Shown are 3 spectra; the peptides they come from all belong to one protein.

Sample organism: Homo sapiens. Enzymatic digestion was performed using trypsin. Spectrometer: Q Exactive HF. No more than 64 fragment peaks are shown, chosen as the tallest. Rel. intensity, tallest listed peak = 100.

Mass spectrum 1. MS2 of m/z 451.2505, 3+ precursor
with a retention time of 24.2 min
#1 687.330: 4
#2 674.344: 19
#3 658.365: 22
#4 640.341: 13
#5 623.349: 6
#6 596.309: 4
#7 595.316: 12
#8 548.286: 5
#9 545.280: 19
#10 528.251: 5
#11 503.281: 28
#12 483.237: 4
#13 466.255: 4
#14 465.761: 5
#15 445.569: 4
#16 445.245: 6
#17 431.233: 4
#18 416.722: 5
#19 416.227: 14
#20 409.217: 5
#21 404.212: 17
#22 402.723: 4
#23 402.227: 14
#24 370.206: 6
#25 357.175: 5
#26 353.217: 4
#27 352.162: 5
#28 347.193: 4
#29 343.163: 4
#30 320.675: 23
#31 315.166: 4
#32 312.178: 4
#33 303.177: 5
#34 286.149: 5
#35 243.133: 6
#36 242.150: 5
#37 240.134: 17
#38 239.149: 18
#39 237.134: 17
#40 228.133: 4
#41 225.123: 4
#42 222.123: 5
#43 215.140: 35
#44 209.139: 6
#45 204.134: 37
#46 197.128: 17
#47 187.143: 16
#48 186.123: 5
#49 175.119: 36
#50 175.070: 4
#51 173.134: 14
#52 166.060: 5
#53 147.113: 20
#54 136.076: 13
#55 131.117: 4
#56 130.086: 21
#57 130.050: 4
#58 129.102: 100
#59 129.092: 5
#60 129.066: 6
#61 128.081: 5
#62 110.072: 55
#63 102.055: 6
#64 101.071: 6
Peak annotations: 147.113 -> y1; 204.134 -> y2; 404.212 -> y4; 503.281 -> y5; 640.341 -> y6; 320.675 -> y6++; 370.206 -> y7++; 548.286 -> y10++; 129.102 -> y1-H2O; 130.086 -> y1-NH3; 186.123 -> y2-H2O; 315.166 -> y3-H2O; 483.237 -> y9-NH3++; 239.149 -> b2-H2O; 240.134 -> b2-NH3; 353.217 -> b3-NH3; 595.316 -> b5-H2O; 596.309 -> b5-NH3; 416.227 -> b7-H2O++; 416.722 -> b7-NH3++; 465.761 -> b8-H2O++; 466.255 -> b8-NH3++; 101.071 -> a1; 445.245 -> prec-H2O+++; 445.569 -> prec-NH3+++; 209.139 -> internal VH-CO; 237.134 -> internal VH; 242.150 -> internal LQ; 343.163 -> internal QDV; 352.162 -> internal DVH; 357.175 -> internal LQD; 102.055 -> imm(E); 110.072 -> imm(H)
Interpretation: QKLQDVHVAEGK [firm]

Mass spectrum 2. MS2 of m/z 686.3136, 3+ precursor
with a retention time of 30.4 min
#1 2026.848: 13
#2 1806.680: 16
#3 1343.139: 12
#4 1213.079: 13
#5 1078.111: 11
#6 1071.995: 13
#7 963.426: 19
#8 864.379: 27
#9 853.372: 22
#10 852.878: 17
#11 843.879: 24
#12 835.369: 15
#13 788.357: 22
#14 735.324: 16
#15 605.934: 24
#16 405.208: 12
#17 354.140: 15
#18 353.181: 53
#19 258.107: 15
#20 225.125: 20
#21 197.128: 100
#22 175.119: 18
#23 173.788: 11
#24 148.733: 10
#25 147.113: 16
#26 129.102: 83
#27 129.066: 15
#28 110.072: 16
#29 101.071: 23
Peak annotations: 147.113 -> y1; 405.208 -> y4; 735.324 -> y7; 864.379 -> y8; 963.426 -> y9; 788.357 -> y14++; 852.878 -> y15++; 225.125 -> b2; 353.181 -> b3; 835.369 -> b7; 129.102 -> y1-H2O; 843.879 -> y15-H2O++; 197.128 -> a2; 258.107 -> internal QE; 354.140 -> internal SEH; 101.071 -> imm(Q); 110.072 -> imm(H); 853.372 -> y15++ M+1
Interpretation: [Gln->pyro-Glu]-QIQESEHMKVENSENGSK [firm]

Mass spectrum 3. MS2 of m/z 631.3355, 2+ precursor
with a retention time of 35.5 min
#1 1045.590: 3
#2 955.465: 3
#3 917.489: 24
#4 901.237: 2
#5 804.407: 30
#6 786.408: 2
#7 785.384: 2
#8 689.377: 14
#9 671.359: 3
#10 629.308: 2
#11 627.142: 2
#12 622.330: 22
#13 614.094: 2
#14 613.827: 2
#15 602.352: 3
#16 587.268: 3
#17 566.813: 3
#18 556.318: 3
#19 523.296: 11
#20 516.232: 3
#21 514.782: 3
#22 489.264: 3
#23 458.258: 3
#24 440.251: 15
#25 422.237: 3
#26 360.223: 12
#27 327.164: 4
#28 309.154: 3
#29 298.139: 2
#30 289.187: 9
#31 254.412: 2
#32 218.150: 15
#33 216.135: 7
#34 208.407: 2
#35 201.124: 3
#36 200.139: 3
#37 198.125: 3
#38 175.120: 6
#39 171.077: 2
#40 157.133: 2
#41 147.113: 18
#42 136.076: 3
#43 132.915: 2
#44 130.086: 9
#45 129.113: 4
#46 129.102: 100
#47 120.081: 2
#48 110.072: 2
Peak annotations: 147.113 -> y1; 218.150 -> y2; 289.187 -> y3; 360.223 -> y4; 489.264 -> y5; 602.352 -> y6; 689.377 -> y7; 804.407 -> y8; 917.489 -> y9; 1045.590 -> y10; 523.296 -> y10++; 566.813 -> y11++; 458.258 -> b4; 129.102 -> y1-H2O; 130.086 -> y1-NH3; 200.139 -> y2-H2O; 201.124 -> y2-NH3; 786.408 -> y8-H2O; 514.782 -> y10-NH3++; 327.164 -> b3-H2O; 440.251 -> b4-H2O; 955.465 -> b9-H2O; 622.330 -> prec-H2O++; 198.125 -> internal SK-H2O; 216.135 -> internal SK
Interpretation: ESKLDSLEAAAK [firm]

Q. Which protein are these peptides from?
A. Myosin light chain kinase, smooth muscle (MYLK, Q15746).